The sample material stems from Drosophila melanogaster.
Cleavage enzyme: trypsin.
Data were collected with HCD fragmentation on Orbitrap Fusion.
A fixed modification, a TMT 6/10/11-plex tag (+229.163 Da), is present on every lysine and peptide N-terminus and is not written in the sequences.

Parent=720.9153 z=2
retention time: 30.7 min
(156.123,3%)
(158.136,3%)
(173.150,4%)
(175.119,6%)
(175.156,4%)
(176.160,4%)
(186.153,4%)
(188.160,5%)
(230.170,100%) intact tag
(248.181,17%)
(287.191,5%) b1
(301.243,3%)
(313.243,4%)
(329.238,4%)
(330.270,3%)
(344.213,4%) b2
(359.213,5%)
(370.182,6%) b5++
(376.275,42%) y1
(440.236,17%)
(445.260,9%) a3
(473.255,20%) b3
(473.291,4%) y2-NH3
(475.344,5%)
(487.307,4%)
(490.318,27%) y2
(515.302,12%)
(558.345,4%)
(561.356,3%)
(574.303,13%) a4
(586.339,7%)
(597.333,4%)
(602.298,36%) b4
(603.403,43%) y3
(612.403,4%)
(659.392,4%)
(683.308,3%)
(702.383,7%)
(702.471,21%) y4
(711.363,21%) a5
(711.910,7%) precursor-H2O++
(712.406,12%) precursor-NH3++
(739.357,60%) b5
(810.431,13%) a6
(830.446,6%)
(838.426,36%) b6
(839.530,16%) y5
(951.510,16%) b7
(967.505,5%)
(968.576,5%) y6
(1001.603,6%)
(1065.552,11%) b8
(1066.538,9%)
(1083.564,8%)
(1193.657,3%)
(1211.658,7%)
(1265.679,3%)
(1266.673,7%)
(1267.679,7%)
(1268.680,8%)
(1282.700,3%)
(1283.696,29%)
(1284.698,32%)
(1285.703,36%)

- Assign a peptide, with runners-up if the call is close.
  GGEEHVLNK (0.99)